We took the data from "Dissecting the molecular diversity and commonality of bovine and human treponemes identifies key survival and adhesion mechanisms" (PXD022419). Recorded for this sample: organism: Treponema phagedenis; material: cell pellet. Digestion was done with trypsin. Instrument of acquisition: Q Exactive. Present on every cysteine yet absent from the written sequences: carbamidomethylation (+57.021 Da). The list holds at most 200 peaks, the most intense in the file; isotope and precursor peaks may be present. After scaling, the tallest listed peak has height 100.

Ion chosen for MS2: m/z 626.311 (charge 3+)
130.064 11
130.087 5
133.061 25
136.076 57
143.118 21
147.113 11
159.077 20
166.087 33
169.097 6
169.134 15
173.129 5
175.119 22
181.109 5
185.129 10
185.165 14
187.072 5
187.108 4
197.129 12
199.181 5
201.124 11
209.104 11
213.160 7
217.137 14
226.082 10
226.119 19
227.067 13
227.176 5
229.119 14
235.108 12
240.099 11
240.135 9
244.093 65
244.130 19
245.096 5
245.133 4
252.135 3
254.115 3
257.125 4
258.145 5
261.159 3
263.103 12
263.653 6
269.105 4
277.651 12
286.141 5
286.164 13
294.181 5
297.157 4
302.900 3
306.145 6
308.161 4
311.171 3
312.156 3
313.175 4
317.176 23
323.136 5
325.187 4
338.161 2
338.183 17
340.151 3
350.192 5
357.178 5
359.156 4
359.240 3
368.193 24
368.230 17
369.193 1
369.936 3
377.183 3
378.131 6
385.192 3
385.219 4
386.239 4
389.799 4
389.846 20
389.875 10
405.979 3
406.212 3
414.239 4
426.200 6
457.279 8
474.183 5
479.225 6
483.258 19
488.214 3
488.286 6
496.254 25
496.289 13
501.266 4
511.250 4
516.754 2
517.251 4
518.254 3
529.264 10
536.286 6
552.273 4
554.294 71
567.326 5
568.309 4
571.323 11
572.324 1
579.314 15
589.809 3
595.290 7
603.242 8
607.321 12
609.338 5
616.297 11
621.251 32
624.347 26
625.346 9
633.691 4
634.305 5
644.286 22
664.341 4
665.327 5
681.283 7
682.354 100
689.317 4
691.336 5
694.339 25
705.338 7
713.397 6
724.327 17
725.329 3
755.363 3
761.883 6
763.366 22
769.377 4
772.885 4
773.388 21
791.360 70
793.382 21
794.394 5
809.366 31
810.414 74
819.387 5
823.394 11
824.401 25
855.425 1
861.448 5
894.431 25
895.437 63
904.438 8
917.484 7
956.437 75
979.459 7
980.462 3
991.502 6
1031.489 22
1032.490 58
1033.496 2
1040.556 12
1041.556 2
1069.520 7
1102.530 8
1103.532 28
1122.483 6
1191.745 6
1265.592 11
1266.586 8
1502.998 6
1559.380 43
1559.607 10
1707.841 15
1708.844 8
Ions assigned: y1 +R = 175.119, y2 +Y = 338.183, y4 +QE = 595.290, y5 +E = 724.327, y6 +V = 823.394, y7 +A = 894.431, y8 +H = 1031.489, y9 +A = 1102.530, y10 +Y = 1265.592, b2 +DQ = 244.093, b3 +I = 357.178, b2-H2O = 226.082, b2-NH3 = 227.067, b3-NH3 = 340.151, Y immonium = 136.076, b2 M+1 = 245.096, y5 M+1 = 725.329, y10 M+1 = 1266.586
Candidates:
1. DQILAAYAHAVEQEYR - confident
Intensity explained: 15% | Protein: S-adenosylmethionine:tRNA ribosyltransferase-isomerase (queA, A0A0B7GQ30) | Neutral mass: 1875.911 Da | Order not fixed by the main ion series: D1-Q2, L4-A6, Q13-E14